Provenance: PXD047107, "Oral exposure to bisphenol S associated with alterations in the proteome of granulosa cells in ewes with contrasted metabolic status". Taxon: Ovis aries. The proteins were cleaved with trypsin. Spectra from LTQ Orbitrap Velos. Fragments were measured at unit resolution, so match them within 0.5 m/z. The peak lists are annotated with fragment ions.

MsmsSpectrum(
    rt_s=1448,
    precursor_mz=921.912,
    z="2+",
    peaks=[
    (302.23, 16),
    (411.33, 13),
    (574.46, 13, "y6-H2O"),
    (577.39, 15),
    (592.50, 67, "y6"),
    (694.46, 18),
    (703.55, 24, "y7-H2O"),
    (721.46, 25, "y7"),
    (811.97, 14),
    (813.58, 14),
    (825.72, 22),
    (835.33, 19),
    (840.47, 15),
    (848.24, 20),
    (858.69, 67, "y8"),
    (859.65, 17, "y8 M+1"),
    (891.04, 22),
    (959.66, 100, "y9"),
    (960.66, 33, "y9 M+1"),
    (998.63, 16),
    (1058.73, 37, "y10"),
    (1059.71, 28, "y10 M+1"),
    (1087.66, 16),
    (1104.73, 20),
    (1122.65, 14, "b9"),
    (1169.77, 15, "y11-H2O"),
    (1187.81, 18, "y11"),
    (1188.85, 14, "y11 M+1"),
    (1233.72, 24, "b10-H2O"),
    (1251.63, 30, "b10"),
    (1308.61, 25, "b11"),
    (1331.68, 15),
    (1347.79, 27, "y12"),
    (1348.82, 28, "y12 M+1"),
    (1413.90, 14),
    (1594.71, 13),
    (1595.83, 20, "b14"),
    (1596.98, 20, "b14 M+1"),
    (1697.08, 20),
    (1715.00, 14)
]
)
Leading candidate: (+57.02)-SSYTC(+57.02)EVTHEGSTVTK
Confidence in the match: 55%
Alternatives: none of these (45%)
Observed mass: 1841.809 Da